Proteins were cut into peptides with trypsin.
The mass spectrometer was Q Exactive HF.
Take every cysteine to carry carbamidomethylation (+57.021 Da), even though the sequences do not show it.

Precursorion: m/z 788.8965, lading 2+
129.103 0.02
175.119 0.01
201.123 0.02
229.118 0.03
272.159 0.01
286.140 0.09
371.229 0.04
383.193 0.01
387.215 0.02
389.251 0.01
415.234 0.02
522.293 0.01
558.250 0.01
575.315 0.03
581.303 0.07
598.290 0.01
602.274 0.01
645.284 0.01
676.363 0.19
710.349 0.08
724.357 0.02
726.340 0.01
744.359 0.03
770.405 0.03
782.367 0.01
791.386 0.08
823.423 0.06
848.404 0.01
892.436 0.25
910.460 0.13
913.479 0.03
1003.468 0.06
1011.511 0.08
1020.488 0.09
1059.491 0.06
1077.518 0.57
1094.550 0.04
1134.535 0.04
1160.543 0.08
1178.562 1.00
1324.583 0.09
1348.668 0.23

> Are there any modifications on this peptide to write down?
Nope.

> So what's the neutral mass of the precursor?
Neutral mass: 1575.778 Da; formula: (m/z − 1.00728) × 2.

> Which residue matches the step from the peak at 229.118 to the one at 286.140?
Taking the difference yields 57.022, in agreement with glycine (G), residue mass 57.021.

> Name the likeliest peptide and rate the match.
VEGITGQTDTGETLR (99%)

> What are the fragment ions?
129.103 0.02 unassigned
175.119 0.01 y1
201.123 0.02 a2
229.118 0.03 b2
272.159 0.01 internal GIT
286.140 0.09 b3
371.229 0.04 unassigned
383.193 0.01 unassigned
387.215 0.02 unassigned
389.251 0.01 y3
415.234 0.02 unassigned
522.293 0.01 unassigned
558.250 0.01 unassigned
575.315 0.03 y5
581.303 0.07 unassigned
598.290 0.01 unassigned
602.274 0.01 unassigned
645.284 0.01 unassigned
676.363 0.19 y6
710.349 0.08 unassigned
724.357 0.02 unassigned
726.340 0.01 unassigned
744.359 0.03 unassigned
770.405 0.03 unassigned
782.367 0.01 unassigned
791.386 0.08 y7
823.423 0.06 unassigned
848.404 0.01 unassigned
892.436 0.25 y8
910.460 0.13 unassigned
913.479 0.03 unassigned
1003.468 0.06 y9-NH3
1011.511 0.08 unassigned
1020.488 0.09 y9
1059.491 0.06 b11
1077.518 0.57 y10
1094.550 0.04 unassigned
1134.535 0.04 unassigned
1160.543 0.08 y11-H2O
1178.562 1.00 y11
1324.583 0.09 unassigned
1348.668 0.23 y13